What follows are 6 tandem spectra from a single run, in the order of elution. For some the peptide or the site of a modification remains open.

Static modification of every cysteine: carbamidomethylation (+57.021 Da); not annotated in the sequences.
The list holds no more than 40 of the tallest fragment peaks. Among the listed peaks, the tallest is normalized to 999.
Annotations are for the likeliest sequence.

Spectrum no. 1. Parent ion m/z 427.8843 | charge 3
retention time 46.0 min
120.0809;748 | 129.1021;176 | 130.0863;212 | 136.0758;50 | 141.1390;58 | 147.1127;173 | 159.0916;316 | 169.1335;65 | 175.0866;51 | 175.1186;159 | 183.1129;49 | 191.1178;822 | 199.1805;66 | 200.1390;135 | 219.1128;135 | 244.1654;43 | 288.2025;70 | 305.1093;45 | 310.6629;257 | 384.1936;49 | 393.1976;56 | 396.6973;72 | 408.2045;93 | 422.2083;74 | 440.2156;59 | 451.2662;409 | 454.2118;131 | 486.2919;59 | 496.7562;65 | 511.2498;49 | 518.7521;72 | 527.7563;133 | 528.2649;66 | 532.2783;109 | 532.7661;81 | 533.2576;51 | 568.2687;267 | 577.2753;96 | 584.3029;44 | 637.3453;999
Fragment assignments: y1-H2O = 129.1021 | y1-NH3 = 130.0863 | y1 = 147.1127 | a2 = 200.1390 | precursor-NH3³⁺ = 422.2083 | y9-H2O²⁺ = 518.7521 | y9²⁺ = 527.7563 | y10²⁺ = 584.3029
Match: NIALLQESLDK with a calcium ion in place of two protons (+37.947 Da); the site is not settled - 30%

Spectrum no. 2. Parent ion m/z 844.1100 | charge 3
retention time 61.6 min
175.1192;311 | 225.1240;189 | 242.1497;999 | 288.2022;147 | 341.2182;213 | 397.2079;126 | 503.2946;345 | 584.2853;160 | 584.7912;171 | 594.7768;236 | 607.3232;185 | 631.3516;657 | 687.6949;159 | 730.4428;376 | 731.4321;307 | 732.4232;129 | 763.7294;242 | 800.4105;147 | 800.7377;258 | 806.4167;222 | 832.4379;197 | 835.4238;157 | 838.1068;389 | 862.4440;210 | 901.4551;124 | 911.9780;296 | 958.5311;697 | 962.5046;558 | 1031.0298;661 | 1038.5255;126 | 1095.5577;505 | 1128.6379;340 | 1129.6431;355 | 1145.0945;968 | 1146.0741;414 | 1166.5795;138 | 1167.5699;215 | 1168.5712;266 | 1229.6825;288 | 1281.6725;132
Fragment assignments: y1 = 175.1192 | b2-NH3 = 225.1240 | b2 = 242.1497 | y2 = 288.2022 | b3 = 341.2182 | y4 = 503.2946 | b10²⁺ = 594.7768 | b5 = 607.3232 | y5 = 631.3516 | y20³⁺ = 763.7294 | y21³⁺ = 806.4167 | precursor-H2O³⁺ = 838.1068 | y15²⁺ = 862.4440 | y16²⁺ = 911.9780 | y8 = 958.5311 | y17²⁺ = 962.5046 | y18²⁺ = 1031.0298 | y19²⁺ = 1095.5577 | y10 = 1128.6379 | y10+i = 1129.6431 | y20²⁺ = 1145.0945 | y11 = 1229.6825
Match: LQVEHTVTEEITGIDLVQSQIR plus a sodium ion in place of a proton (+21.982 Da), site not determined - 90%

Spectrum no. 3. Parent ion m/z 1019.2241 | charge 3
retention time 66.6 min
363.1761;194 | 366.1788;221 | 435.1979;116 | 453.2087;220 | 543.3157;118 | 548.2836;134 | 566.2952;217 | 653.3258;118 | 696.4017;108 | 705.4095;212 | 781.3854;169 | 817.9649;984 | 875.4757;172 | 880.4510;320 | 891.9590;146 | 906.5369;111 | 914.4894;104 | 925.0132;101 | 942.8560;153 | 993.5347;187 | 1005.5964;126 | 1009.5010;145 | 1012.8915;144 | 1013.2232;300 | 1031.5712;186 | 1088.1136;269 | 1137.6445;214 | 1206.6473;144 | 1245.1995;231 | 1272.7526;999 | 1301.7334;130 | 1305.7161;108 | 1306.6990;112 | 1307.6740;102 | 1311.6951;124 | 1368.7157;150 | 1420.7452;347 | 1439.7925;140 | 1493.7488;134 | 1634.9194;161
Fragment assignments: internal PQH = 363.1761 | b3 = 366.1788 | b4-H2O = 435.1979 | b4 = 453.2087 | b5-H2O = 548.2836 | b5 = 566.2952 | b6 = 653.3258 | y13-H2O²⁺ = 696.4017 | y13²⁺ = 705.4095 | b7 = 781.3854 | y15²⁺ = 817.9649 | y16²⁺ = 875.4757 | b8 = 880.4510 | b16²⁺ = 891.9590 | y8 = 906.5369 | y17²⁺ = 925.0132 | y26³⁺ = 942.8560 | b9 = 993.5347 | y9 = 1005.5964 | precursor-H2O³⁺ = 1012.8915 | precursor-NH3³⁺ = 1013.2232 | y19²⁺ = 1031.5712 | y20²⁺ = 1088.1136 | y21²⁺ = 1137.6445 | b11 = 1206.6473 | y23²⁺ = 1245.1995 | y12 = 1272.7526 | y24²⁺ = 1301.7334 | b12 = 1305.7161 | b13 = 1420.7452 | y15 = 1634.9194
Match: IDHSLSQVINVVDPQHPAVVITTITTTR selected as M+1 - 99%

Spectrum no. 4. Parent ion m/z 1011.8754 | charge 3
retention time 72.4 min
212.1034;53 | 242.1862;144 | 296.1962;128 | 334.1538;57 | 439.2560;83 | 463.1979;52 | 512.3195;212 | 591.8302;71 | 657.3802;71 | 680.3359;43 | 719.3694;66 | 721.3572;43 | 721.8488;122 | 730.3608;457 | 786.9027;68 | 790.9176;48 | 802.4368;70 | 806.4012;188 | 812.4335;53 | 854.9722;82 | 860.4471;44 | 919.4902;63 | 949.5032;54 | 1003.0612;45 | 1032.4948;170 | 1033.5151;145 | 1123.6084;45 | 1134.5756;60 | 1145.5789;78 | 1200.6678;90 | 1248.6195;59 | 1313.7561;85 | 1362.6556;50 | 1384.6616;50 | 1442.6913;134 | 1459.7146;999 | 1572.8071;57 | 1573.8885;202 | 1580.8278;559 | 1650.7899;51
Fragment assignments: internal PN = 212.1034 | internal VPV = 296.1962 | internal PVLE = 439.2560 | b5 = 512.3195 | b11-H2O²⁺ = 591.8302 | b12²⁺ = 657.3802 | y6 = 719.3694 | y13-H2O²⁺ = 721.3572 | y13-NH3²⁺ = 721.8488 | y13²⁺ = 730.3608 | y14²⁺ = 786.9027 | y7 = 806.4012 | y15²⁺ = 860.4471 | y8 = 919.4902 | y9 = 1033.5151 | y10 = 1134.5756 | b11 = 1200.6678 | y11 = 1248.6195 | b12 = 1313.7561 | y12 = 1362.6556 | y13-NH3 = 1442.6913 | y13 = 1459.7146 | y14 = 1572.8071 | b14 = 1573.8885
Match: KNLGVPVLESYLFIPNNTNLSSQESIR selected as M+1 - 90%

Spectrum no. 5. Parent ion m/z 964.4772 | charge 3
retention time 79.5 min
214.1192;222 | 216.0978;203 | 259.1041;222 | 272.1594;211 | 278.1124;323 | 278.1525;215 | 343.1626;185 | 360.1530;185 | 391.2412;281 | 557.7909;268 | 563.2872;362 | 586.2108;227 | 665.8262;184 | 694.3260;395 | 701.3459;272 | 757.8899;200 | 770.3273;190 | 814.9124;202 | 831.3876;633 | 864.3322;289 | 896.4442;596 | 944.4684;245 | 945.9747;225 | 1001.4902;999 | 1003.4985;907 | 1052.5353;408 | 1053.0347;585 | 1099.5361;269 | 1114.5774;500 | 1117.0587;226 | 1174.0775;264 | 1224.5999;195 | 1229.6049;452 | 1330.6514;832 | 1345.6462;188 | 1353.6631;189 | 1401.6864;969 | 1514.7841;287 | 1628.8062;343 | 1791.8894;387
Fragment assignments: internal VN = 214.1192 | internal NT = 216.0978 | internal SGN = 259.1041 | b3 = 272.1594 | internal YN = 278.1124 | y2 = 278.1525 | internal NEV = 343.1626 | internal SGNT = 360.1530 | y3 = 391.2412 | y10²⁺ = 557.7909 | y5 = 563.2872 | y12²⁺ = 665.8262 | y6 = 694.3260 | y13²⁺ = 701.3459 | y14²⁺ = 757.8899 | b8-NH3 = 770.3273 | y15²⁺ = 814.9124 | y7 = 831.3876 | y16²⁺ = 896.4442 | y8 = 944.4684 | y17²⁺ = 945.9747 | y9 = 1001.4902 | y19²⁺ = 1052.5353 | y19²⁺+i = 1053.0347 | b11 = 1099.5361 | y10 = 1114.5774 | y20²⁺ = 1117.0587 | y21²⁺ = 1174.0775 | y22²⁺ = 1224.5999 | y11 = 1229.6049 | y12 = 1330.6514 | y25²⁺ = 1353.6631 | y13 = 1401.6864 | y14 = 1514.7841 | y15 = 1628.8062 | y16 = 1791.8894
Match: ALSGNTNEVNVYNLATDIGLHMGDIMK selected as M+1 - 99%

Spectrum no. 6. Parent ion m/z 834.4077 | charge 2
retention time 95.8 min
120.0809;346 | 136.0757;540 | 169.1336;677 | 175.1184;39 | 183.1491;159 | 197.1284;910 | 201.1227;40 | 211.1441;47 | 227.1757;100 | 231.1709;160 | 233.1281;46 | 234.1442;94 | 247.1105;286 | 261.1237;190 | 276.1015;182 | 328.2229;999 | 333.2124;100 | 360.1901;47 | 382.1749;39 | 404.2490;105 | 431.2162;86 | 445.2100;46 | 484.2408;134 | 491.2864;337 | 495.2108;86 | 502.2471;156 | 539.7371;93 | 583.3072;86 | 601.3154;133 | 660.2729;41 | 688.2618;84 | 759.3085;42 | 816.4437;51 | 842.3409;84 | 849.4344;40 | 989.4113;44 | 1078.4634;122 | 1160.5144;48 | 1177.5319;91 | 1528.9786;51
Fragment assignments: immonium F = 120.0809 | immonium Y = 136.0757 | internal PV-CO = 169.1336 | internal PV = 197.1284 | y2 = 231.1709 | internal YP-CO = 233.1281 | internal YP = 261.1237 | y3 = 328.2229 | internal VYP = 360.1901 | y4 = 491.2864 | b7 = 759.3085 | b8-H2O = 842.3409 | b9-H2O = 989.4113 | b10 = 1078.4634 | b11-NH3 = 1160.5144 | b11 = 1177.5319
Match: NN[+0.9840]QCGIATFAVYPVL - 45%; N[+0.9840]NQCGIATFAVYPVL - 25%; NNQ[+0.9840]CGIATFAVYPVL - 20%
The fragments leave the site open.

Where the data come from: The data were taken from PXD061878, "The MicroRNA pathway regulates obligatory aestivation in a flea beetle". Sample: Psylliodes chrysocephalus. Recorded for this sample: material: whole body, adult females (pool of 4). Digestion enzyme: trypsin. Acquisition: HCD on Q Exactive.